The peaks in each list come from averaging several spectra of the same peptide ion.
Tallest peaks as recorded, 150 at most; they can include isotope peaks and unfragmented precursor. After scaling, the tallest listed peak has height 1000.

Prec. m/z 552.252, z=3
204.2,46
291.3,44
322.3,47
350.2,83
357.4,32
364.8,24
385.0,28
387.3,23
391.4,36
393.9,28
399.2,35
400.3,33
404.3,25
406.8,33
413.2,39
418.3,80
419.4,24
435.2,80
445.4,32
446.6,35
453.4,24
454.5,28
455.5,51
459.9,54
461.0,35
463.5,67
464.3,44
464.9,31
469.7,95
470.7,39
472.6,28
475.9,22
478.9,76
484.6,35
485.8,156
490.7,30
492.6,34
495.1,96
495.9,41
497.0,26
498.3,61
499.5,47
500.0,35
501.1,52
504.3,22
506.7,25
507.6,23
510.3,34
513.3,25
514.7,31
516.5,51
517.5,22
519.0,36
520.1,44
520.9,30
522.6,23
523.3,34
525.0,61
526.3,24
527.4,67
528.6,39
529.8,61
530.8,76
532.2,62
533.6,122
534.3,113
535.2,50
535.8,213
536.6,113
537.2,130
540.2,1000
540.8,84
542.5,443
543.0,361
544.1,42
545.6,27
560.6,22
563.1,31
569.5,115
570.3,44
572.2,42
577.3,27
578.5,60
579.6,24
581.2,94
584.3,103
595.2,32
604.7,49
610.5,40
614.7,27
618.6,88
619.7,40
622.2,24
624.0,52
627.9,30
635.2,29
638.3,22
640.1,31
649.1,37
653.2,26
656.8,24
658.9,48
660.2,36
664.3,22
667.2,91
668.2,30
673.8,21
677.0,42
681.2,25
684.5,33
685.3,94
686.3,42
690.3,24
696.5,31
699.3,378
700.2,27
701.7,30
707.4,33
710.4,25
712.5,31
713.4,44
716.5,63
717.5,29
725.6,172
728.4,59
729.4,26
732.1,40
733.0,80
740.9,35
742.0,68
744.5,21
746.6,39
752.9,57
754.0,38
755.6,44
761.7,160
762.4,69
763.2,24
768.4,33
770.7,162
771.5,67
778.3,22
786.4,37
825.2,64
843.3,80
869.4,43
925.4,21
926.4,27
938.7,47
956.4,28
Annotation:
y2	322.3
y5^2	350.2
y7^2	435.2
y8^2	485.8
y9^2	542.5
y4	584.3
b12^2 or b6-H2O	667.2
b6	685.3
b6 isotope	686.3
y5	699.3
y5 isotope	700.2
b7	786.4
y7	869.4
Ranked matches:
1. SGTYYLTGIDDM[Oxidation]FR | very high
Mods: oxidation on M12; Calculated mass: 1653.7345 Da; Cleavages seen: 6 of 13; Protein match: Hydroxymethylglutaryl-CoA synthase (hcs1, P54874); Residues: 427-440

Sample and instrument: In terms of species, the sample is from Schizosaccharomyces pombe. Tandem mass spectra were obtained by CID. Fragment m/z values are accurate only to about 0.5.